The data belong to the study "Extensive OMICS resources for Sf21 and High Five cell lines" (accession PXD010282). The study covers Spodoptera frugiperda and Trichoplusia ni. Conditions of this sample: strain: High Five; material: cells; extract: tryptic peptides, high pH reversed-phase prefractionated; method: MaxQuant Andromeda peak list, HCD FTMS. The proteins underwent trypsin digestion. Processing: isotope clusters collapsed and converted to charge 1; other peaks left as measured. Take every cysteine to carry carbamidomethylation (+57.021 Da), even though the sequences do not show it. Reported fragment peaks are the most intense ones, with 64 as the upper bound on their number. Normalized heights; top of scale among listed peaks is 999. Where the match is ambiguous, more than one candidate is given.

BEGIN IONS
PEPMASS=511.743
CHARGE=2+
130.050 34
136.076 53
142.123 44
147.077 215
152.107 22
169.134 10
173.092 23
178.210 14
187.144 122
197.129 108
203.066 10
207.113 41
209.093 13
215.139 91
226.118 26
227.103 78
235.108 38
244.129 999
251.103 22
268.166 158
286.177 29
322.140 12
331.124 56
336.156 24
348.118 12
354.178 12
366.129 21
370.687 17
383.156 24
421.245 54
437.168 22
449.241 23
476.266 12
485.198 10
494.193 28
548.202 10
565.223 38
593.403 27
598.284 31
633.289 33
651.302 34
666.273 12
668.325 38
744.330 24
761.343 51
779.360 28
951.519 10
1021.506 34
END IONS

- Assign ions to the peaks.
  y1-NH3 130.050
immonium Y 136.076
y1 147.077
int(TA) 173.092
a2 187.144
b2-H2O 197.129
int(SD) 203.066
int(AY-CO) 207.113
b2 215.139
y2-H2O 226.118
y2-NH3 227.103
int(AY) 235.108
y2 244.129
int(YS) 251.103
b3-H2O 268.166
b3 286.177
int(AYS) 322.140
int(SDQ) 331.124
int(TAY) 336.156
int(YSD-H2O) 348.118
y3-H2O 354.178
int(YSD) 366.129
a4 421.245
int(AYSD) 437.168
b4 449.241
int(YSDQ) 494.193
b6-H2O 633.289
b6 651.302
b7-H2O 761.343
b7 779.360

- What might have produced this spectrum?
  LTAYSDQPQ (confident)

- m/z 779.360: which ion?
  The ion at m/z 779.360 is b7, corresponding to the first 7 residues (LTAYSDQ), charge 1+.

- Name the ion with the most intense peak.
  m/z 244.129, ion y2, the last 2 residues (PQ), charge 1+.

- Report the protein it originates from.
  Protein lap4 isoform X1 (LOC113496801, A0A7E5VUW9, Trichoplusia ni), residues 2271 to 2279.

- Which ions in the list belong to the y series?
  y1 and y2.